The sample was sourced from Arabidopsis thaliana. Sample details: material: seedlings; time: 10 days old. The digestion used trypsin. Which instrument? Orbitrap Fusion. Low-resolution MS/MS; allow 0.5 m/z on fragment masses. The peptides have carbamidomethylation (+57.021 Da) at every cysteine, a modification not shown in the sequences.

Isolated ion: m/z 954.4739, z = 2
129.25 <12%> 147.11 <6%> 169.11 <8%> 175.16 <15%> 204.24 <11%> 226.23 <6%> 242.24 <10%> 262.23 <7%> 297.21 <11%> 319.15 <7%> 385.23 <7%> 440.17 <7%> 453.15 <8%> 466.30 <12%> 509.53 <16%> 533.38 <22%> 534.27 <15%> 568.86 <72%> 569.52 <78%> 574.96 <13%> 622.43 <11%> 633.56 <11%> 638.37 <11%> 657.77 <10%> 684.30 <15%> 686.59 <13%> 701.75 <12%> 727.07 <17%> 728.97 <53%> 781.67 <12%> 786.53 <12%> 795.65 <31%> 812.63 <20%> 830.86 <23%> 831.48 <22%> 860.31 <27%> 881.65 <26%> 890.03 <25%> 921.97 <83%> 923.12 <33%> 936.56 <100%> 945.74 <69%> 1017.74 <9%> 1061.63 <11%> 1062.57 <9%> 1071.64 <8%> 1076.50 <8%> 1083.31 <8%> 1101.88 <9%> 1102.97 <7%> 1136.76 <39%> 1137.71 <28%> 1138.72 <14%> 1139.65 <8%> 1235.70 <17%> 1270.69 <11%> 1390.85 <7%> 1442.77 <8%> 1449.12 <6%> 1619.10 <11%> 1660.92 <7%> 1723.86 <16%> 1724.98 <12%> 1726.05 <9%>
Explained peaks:
y1 147.11
y3 319.15
y4 466.30
y6 638.37
b5 633.56
b8 1076.50
b10 1270.69
b12 1442.77
b13^2+ 795.65
b14 1660.92
b14^2+ 830.86
b15^2+ 881.65
y10-H2O 1071.64
b2-H2O 226.23
p-H2O^2+ 945.74
Best match: SREFLWQEGHTAFATK
ID confidence: very high, 99%
Molecular formula: C87H126N24O25
Monoisotopic mass: 1906.9326 Da
Mass error: +0.3 ppm
Share of listed intensity explained: 20%
Backbone bonds with an ion: 7 of 15